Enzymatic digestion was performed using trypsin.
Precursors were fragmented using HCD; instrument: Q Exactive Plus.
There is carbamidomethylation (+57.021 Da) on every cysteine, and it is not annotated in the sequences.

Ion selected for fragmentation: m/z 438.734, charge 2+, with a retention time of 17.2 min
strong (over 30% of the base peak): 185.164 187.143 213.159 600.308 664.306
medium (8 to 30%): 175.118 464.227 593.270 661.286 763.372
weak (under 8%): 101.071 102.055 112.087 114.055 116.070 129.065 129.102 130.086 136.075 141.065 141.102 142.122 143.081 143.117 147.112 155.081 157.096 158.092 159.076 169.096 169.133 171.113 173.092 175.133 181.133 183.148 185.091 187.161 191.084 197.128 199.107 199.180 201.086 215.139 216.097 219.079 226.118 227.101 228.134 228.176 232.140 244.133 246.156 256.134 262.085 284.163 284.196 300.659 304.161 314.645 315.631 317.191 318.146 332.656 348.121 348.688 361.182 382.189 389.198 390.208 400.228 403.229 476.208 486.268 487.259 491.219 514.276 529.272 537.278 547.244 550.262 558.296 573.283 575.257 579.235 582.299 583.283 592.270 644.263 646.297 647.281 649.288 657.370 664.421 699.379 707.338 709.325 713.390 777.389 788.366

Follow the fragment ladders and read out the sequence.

The uncharged mass of the precursor at m/z 438.734 (2+) is 875.453 Da.

y-ion series, C-terminus onward, starting at 19.018 (water plus a proton):
y1 175.118: +156.100 = R
y2 246.156: +71.038 = A
y3 317.191: +71.035 = A
y4 464.227: +147.036 = M(+15.99)
y5 593.270: +129.043 = E
y6 664.306: +71.036 = A
y7 763.372: +99.066 = V
MH+ minus the last y ion: 113.09 = L/I

The b ions, taken from the N-terminus, build up from a proton (1.007):
b2 213.159: +212.152 = a gap that could be L/I + V
b3 284.196: +71.037 = A

Record: peptide LVAEM(ox)AAR, matched; mass 875.453 Da, calculated. These steps cannot tell L from I.

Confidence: 99%
Assigned peaks:
ion	m/z
y1	175.118
y2	246.156
y3	317.191
y4	464.227
y5	593.270
y6	664.306
y6++	332.656
y7	763.372
y7++	382.189
b2	213.159
b3	284.196
y1-NH3	158.092
y4-CH4SO	400.228
y5-CH4SO	529.272
y5-H2O	575.257
y6-CH4SO	600.308
y6-H2O	646.297
y6-NH3	647.281
y6-CH4SO++	300.659
y7-CH4SO	699.379
a2	185.164
int. AA	143.081
int. VA-CO	143.117
int. VA	171.113
int. AE-CO	173.092
int. M(ox)A-CO	191.084
int. AE	201.086
int. M(ox)A	219.079
int. AEM(ox)	348.121
E immonium	102.055
R-NH3 immonium	112.087